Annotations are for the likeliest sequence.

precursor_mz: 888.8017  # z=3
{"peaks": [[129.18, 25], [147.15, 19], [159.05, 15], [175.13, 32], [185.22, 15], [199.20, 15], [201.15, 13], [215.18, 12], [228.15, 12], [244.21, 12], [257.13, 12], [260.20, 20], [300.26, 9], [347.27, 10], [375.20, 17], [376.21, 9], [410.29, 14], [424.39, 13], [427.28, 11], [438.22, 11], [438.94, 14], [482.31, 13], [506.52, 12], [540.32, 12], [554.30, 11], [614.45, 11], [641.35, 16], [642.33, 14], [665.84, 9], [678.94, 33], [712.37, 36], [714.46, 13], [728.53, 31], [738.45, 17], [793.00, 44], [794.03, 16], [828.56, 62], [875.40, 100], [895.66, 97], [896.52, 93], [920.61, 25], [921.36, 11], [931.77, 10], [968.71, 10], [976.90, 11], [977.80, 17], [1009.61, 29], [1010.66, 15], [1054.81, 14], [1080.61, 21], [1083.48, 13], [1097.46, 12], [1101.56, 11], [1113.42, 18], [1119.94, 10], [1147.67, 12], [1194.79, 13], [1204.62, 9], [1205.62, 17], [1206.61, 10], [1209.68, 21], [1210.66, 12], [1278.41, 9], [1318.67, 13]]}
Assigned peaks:
mz,ion
175.13,y1 +R
427.28,y3 +HD
540.32,y4 +L
641.35,y5 +T
712.37,y6 +A
896.52,y8 +AL
1009.61,y9 +I
1080.61,y10 +A
1209.68,y11 +E
895.66,y17^2
738.45,b6
875.40,b7 +H
438.22,b7^2
614.45,b11^2
678.94,b12^2 +E
728.53,b13^2 +V
793.00,b14^2 +E
828.56,b15^2 +A
920.61,b17^2 +IA
976.90,b18^2 +L
1119.94,b21^2 +ATL
1010.66,y9 isotope
Peptide matches:
1. YRLSFAHPPSAEVEAIALATLHDR, probability 99%
Matched intensity: 57%
Bonds covered: 14 of 23
Protein: Phosphoribosylformylglycinamidine synthase (PFAS, O15067)
Order not shown by the fragments: Y1-A6, P8-A11, H22-D23

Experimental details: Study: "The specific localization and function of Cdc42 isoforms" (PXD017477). In terms of species, the sample is from Homo sapiens. Digestion protease: trypsin. Mass spectrometer Orbitrap Fusion, fragmentation HCD. Fragment tolerance: 0.5 m/z.